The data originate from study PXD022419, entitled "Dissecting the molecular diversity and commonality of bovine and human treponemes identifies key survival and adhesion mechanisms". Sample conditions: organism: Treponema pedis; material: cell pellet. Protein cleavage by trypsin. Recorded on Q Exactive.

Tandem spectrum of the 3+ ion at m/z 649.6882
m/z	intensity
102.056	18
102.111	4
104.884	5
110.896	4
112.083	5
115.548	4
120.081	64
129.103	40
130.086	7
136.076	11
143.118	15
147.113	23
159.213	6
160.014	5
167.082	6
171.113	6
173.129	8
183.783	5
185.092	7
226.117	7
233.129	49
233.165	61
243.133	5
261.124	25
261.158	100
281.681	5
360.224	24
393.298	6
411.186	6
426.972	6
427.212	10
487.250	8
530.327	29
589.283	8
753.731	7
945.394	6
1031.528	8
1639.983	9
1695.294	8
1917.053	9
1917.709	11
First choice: LFVPYPSLEEEIGIVNK
Certainty: good, 90%
Not ruled out: none
PTMs: none
Monoisotopic mass: 1946.0401 Da
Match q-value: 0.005
From protein: ATPase (TPE_2647, S6A982)
Precursor neutral mass: 1946.043 Da
Order not fixed by the main ion series: L1-F2, P4-I12, G13-N16
Labelled peaks:
ion	m/z
E immonium	102.056
F immonium	120.081
y1-H2O	129.103
y1-NH3	130.086
Y immonium	136.076
internal IG-CO	143.118
y1	147.113
internal PS-H2O	167.082
internal IG	171.113
internal PS	185.092
internal PY-CO	233.129
a2	233.165
internal LE	243.133
internal PY	261.124
b2	261.158
b3	360.224
y5	530.327